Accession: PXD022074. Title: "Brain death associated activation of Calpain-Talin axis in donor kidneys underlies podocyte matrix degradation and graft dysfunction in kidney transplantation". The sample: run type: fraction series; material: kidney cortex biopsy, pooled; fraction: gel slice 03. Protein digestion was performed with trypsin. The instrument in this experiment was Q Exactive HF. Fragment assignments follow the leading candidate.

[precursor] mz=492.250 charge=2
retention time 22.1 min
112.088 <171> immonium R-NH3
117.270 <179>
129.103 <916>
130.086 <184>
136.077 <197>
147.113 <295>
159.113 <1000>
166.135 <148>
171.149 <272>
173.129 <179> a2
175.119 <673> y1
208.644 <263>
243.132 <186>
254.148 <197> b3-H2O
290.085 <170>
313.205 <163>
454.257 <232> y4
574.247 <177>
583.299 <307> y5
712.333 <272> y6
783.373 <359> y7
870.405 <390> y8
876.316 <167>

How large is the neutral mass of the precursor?
982.485 Da, obtained as 2 × (m/z − 1.00728).

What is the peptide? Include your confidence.
LSAEEAAHR - 99%

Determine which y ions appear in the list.
y1, y4, y5, y6, y7 and y8.

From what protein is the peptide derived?
Neurobeachin-like protein 2 (NBEAL2, Q6ZNJ1), residues 2346 to 2354.

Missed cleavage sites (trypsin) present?
Missed sites: 0.